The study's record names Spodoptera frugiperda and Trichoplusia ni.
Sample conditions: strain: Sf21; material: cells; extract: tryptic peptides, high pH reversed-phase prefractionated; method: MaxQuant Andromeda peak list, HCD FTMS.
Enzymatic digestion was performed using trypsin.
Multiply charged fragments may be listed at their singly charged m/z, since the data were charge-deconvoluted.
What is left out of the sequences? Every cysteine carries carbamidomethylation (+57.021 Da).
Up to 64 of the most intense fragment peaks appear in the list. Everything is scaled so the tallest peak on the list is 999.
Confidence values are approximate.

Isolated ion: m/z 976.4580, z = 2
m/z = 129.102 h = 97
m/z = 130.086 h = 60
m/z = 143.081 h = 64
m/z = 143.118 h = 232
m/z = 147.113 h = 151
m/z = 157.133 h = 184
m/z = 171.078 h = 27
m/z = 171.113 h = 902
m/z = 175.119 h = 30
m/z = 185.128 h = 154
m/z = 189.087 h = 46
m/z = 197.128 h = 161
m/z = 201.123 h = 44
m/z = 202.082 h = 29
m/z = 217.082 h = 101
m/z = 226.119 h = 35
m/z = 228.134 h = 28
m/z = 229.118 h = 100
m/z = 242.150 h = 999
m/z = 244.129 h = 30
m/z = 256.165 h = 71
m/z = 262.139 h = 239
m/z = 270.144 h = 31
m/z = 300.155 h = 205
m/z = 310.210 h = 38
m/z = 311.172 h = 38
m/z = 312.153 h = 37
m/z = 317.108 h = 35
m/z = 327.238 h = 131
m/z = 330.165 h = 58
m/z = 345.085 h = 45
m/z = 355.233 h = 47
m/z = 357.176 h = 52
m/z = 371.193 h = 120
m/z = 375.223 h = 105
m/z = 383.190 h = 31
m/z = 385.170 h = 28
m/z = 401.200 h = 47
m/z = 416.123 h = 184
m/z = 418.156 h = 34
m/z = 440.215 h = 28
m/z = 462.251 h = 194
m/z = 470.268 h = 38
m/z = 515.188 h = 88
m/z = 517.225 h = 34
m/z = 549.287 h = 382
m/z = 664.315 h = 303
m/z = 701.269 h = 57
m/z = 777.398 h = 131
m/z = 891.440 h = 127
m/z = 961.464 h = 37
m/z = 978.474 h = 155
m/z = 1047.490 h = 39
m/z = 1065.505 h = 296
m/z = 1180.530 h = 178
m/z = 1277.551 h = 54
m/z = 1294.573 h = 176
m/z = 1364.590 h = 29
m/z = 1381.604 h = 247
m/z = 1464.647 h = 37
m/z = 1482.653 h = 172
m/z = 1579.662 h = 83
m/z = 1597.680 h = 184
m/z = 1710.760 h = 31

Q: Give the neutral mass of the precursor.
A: 1950.901 Da, calculated as (m/z − 1.00728) × 2.

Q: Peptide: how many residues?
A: Number of residues: 19.

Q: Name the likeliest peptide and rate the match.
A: VAALDTSNDSSNLDSSLDK, probability 99%

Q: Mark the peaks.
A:
129.102,y1-18
130.086,y1-17
143.081,int. AA
143.118,a2
147.113,y1
157.133,int. AL-28
171.113,b2
185.128,int. AL
189.087,int. TS
201.123,int. SL
202.082,int. SN
217.082,int. DT
228.134,int. NL
229.118,int. LD
242.150,b3
244.129,y2-18
256.165,int. AAL
262.139,y2
300.155,int. ALD
312.153,int. LDT-18
317.108,int. SND
327.238,a4
330.165,int. LDT
355.233,b4
371.193,int. AALD
375.223,y3
401.200,int. ALDT
418.156,int. DTSN
462.251,y4
549.287,y5
664.315,y6
777.398,y7
891.440,y8
978.474,y9
1047.490,y10-18
1065.505,y10
1180.530,y11
1277.551,y12-17
1294.573,y12
1364.590,y13-17
1381.604,y13
1464.647,y14-18
1482.653,y14
1579.662,y15-18
1597.680,y15
1710.760,y16

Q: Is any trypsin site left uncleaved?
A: Count: 0.

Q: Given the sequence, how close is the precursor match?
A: Theory gives m/z 976.4582; the error is then -0.2 ppm.